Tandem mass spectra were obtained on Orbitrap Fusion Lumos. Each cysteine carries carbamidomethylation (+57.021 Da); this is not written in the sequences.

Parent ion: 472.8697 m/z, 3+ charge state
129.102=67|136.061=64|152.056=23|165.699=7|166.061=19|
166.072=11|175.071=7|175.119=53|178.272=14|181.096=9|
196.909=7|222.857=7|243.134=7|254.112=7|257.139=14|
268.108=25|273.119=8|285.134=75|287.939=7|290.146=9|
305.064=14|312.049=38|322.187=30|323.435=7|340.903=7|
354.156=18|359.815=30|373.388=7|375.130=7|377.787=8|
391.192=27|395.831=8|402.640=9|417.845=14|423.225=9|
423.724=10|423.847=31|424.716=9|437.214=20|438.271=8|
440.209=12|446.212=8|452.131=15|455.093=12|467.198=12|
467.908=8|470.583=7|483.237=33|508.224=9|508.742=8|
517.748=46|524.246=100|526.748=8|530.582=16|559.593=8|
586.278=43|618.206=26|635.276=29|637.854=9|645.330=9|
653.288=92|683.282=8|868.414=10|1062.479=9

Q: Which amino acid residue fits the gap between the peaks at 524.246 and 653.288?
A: It works out to 129.042, which fits glutamate (E) (residue mass 129.043).

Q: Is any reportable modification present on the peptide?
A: Yes. What should be reported: phosphorylation on S3.

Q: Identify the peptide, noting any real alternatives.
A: FHS(ph)PSKESFDR, probability 0.99

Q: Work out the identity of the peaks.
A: y1+ 175.12, y4-NH3++ 254.11, a2+ 257.14, y2-NH3+ 273.12, b2+ 285.13, y2+ 290.15, int HS(ph) 305.06, b3-H3PO4+ 354.16, y6++ 391.19, y10+++ 423.85, y3+ 437.21, precursor-H3PO4+++ 440.21, b3+ 452.13, precursor-NH3+++ 467.20, y8++ 483.24, y9-H3PO4++ 517.75, y4+ 524.25, y10-H3PO4++ 586.28, b5-H2O+ 618.21, y5+ 653.29, y7+ 868.41